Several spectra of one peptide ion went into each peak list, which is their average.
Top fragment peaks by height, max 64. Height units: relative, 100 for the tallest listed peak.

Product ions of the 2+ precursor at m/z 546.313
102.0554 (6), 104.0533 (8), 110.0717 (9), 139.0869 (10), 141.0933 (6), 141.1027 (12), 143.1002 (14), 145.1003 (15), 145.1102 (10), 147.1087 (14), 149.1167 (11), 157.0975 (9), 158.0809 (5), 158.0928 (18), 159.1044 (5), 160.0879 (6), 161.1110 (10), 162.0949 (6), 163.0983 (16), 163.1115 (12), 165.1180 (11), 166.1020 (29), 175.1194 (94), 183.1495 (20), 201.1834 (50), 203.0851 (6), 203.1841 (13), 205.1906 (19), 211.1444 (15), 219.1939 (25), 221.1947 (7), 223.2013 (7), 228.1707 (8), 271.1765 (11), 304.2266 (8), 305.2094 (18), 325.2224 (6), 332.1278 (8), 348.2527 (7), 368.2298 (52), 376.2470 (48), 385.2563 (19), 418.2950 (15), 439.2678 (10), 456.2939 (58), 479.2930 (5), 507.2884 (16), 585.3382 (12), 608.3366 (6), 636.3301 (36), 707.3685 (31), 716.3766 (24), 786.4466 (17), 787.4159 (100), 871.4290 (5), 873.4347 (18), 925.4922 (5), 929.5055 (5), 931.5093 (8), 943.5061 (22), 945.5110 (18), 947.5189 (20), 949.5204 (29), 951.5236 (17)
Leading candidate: (itraq8)-AMEAPLR - almost certain, 99%
Formula: C40[13C]7H82N13[15N]O13S
Theoretical neutral mass: 1090.6112 Da
Cleavages seen: 5 of 6
Taxon: Escherichia coli
Annotated peaks: 102.0554 imm(E); 104.0533 imm(M); 158.0928 y1-NH3; 175.1194 y1; 271.1765 y2-NH3; 305.2094 intact tag; 332.1278 internal-MEA; 348.2527 a1; 368.2298 y3-NH3; 376.2470 b1; 385.2563 y3; 439.2678 y4-NH3; 456.2939 y4; 479.2930 a2; 507.2884 b2; 585.3382 y5; 608.3366 a3; 636.3301 b3; 707.3685 b4; 716.3766 y6

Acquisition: Sampled organism(s): Escherichia coli. Fragmentation was done with HCD.